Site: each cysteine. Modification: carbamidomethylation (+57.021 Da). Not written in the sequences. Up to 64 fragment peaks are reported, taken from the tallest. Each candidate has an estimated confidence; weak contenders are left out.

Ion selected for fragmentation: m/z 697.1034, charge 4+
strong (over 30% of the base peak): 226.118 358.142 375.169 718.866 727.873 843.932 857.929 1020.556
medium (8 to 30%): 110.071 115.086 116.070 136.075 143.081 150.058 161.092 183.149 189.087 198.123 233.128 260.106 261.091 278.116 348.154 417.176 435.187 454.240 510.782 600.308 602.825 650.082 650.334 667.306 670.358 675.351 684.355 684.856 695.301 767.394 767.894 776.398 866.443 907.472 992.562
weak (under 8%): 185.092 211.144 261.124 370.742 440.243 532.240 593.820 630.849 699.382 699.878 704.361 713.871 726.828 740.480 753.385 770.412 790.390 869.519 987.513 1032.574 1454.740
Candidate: STPIEFHSFQDVHDLYEGGIKLPR
ID confidence: probable
Modifications: none
Formula: C127H189N33O38
Theoretical neutral mass: 2784.3871 Da
Error: -0.9 ppm
Matched intensity: 14%
Cleavages seen: 9 of 23
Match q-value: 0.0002
Fragment assignments:
110.071  imm H
136.075  imm Y
161.092  a(2)
189.087  b(2)
370.742  y(7)^2
630.849  y(11)^2
650.082  y(22)^4
650.334  y(22)^4 13C
699.382  y(12)^2
699.878  y(12)^2 13C
704.361  y(18)^3
740.480  y(7)
753.385  y(19)^3
866.443  y(22)^3
869.519  y(8)
987.513  y(17)^2
1032.574  y(9)

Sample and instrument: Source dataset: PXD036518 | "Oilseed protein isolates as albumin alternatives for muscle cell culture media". Recorded for this sample: organism: Glycine max; material: soybean protein isolate; extract: alkaline extraction, acid precipitation, soluble at pH 7.2, ultrafiltration 3 kDa. Digestion was done with trypsin. Spectra were acquired by HCD fragmentation; the instrument was Orbitrap Exploris 480.